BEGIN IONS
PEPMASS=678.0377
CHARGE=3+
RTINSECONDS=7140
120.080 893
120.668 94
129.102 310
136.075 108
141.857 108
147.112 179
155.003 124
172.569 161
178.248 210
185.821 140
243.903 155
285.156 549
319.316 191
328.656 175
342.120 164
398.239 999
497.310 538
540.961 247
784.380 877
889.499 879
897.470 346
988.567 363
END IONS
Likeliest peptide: (+57.02)-VQLVGDDLFVTNTEILAK (confidence 40%)
Neutral mass: 2031.091 Da
Assignments: 120.080 [immonium F], 129.102 [a1], 147.112 [y1], 285.156 [b2], 398.239 [b3], 497.310 [b4], 784.380 [b7], 889.499 [y8], 897.470 [b8], 988.567 [y9]

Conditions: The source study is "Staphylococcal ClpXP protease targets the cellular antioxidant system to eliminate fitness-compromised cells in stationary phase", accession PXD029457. The sample under study is from Staphylococcus aureus. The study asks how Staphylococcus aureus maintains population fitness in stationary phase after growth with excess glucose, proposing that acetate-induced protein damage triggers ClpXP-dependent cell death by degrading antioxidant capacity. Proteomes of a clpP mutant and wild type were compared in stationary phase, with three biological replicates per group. Digestion of the proteins employed trypsin. Spectrometer: Orbitrap Fusion Lumos.